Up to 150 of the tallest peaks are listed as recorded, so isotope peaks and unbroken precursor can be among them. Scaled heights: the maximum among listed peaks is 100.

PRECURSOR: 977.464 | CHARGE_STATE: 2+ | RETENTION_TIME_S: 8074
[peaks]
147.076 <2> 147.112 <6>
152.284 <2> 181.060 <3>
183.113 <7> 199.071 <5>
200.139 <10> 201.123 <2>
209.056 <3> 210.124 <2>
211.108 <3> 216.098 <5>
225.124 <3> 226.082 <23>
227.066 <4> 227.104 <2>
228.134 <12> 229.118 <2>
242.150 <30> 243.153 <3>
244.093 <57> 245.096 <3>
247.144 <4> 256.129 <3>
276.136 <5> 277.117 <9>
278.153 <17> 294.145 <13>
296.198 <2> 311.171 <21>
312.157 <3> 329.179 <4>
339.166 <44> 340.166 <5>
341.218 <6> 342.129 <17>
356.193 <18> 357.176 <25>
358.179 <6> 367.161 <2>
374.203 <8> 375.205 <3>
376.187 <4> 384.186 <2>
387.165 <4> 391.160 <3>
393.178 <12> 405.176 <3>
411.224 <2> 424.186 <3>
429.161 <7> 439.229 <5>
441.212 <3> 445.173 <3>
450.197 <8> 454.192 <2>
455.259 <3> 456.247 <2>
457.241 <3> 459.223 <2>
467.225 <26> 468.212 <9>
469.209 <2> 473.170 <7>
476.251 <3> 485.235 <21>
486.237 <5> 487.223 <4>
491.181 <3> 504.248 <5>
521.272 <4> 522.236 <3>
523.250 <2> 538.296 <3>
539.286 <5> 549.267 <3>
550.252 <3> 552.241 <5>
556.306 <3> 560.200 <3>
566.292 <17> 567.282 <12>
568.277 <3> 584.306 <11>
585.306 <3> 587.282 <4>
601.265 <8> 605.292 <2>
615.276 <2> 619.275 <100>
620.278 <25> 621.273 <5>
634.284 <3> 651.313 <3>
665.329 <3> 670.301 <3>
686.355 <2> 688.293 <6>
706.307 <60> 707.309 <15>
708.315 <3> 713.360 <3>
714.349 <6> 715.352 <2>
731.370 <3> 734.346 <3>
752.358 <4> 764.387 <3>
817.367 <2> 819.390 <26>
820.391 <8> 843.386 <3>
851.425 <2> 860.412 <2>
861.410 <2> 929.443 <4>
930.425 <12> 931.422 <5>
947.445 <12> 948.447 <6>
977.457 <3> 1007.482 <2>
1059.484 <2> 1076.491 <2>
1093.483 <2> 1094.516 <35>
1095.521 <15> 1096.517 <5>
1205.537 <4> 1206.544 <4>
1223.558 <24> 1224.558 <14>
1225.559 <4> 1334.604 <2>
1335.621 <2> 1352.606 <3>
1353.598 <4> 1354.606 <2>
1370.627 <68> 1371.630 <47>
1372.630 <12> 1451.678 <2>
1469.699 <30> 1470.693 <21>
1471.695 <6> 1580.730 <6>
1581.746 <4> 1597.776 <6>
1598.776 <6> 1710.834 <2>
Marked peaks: 619.275 -> y_5, 1370.627 -> y_11, 706.307 -> y_6, 244.093 -> b_2, 1371.630 -> y_11 iso1, 339.166 -> b_3-H2O, 1094.516 -> y_9, 242.150 -> LQ internal, 1469.699 -> y_12, 467.225 -> b_4-H2O, 819.390 -> y_7, 357.176 -> b_3, 620.278 -> y_5 iso1, 1223.558 -> y_10, 226.082 -> b_2-H2O, 1470.693 -> y_12 iso1, 485.235 -> b_4, 356.193 -> NLQ internal, 278.153 -> y_2, 566.292 -> b_5-H2O, 342.129 -> PED internal, 1095.521 -> y_9 iso1, 707.309 -> y_6 iso1, 1224.558 -> y_10 iso1, 947.445 -> y_8, 930.425 -> y_8-NH3, 228.134 -> NL internal, 393.178 -> y_3, 1372.630 -> y_11 iso2, 584.306 -> b_5, 200.139 -> NL-CO internal, 468.212 -> b_4-NH3, 277.117 -> FE internal, 601.265 -> y_5-H2O, 820.391 -> y_7 iso1, 429.161 -> SPED internal, 183.113 -> LS-H2O internal, 473.170 -> PEDM internal, 1471.695 -> y_12 iso2, 358.179 -> b_3 iso1, 147.112 -> y_1, 948.447 -> y_8 iso1, 688.293 -> y_6-H2O, 341.218 -> LQV internal, 714.349 -> b_6-NH3, 1580.730 -> y_13-NH3, 340.166 -> b_3-H2O iso1, 931.422 -> y_8-NH3 iso1, 276.136 -> FQ internal, 486.237 -> b_4 iso1, 504.248 -> QVFE internal, 552.241 -> FEFQ internal, 216.098 -> a_2, 1096.517 -> y_9 iso2, 1205.537 -> y_10-H2O, 1206.544 -> y_10-H2O iso1, 376.187 -> VFE internal, 1225.559 -> y_10 iso2, 929.443 -> y_8-H2O, 247.144 -> VF internal, 387.165 -> EFQ-H2O internal, 1581.746 -> y_13-NH3 iso1, 1353.598 -> y_11-NH3, 329.179 -> a_3, 227.066 -> b_2-NH3, 405.176 -> EFQ internal, 843.386 -> b_7-NH3, 713.360 -> b_6-H2O, 731.370 -> b_6, 245.096 -> b_2 iso1, 375.205 -> QVF internal, 424.186 -> FEF internal, 1352.606 -> y_11-H2O, 708.315 -> y_6 iso2, 585.306 -> b_5 iso1, 243.153 -> LQ internal iso1, 476.251 -> FQLS internal, 556.306 -> a_5, 455.259 -> NLQV internal, 457.241 -> a_4, 715.352 -> b_6-NH3 iso1, 860.412 -> b_7, 1451.678 -> y_12-H2O, 861.410 -> b_7 iso1, 1354.606 -> y_11-NH3 iso1, 1710.834 -> y_14, 201.123 -> LS internal, 1007.482 -> b_8, 227.104 -> PE internal
Match: ENLQVFEFQLSPEDMK 99%
Chemical formula: C87H132N20O29S; Calculated mass: 1952.9190 Da; Intensity explained: 83%; Bonds covered: 13 of 15; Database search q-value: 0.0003; Residues the ladder does not order: E1-N2, P12-E13

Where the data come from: The sample was obtained from Rattus norvegicus. Sample details: strain: Sprague-Dawley; material: liver; treatment: disulfiram; dose: 100 mg/kg body weight; medium: standard diet; time: 12 weeks. Protein digestion was performed with trypsin. For these measurements the instrument was Q Exactive and fragmentation was done by HCD.